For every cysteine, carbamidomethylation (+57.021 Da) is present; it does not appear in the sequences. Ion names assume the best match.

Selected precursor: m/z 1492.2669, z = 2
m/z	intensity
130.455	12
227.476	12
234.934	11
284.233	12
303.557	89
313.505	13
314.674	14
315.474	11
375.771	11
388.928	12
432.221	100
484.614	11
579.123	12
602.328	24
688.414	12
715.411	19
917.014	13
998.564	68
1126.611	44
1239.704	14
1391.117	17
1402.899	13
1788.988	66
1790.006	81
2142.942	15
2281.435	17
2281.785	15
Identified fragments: 432.22: y4, 602.33: y6, 715.41: y7, 998.56: y10, 1126.61: y12, 1239.70: y13, 1788.99: y19, 1790.01: y19 iso1
Best candidate: GPSGEP(ox)GTAGPP(ox)GTPGPQGLLGAP(ox)GILGLP(ox)GSR (unlikely, 30%)
Observed mass: 2982.519 Da

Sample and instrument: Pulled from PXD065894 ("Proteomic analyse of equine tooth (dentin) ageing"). Origin (species): Equus caballus. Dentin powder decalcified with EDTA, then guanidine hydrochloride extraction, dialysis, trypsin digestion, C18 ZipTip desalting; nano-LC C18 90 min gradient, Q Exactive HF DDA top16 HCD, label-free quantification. Recorded for this sample: material: dentin. Cleaved with trypsin. Acquisition was done on Q Exactive HF.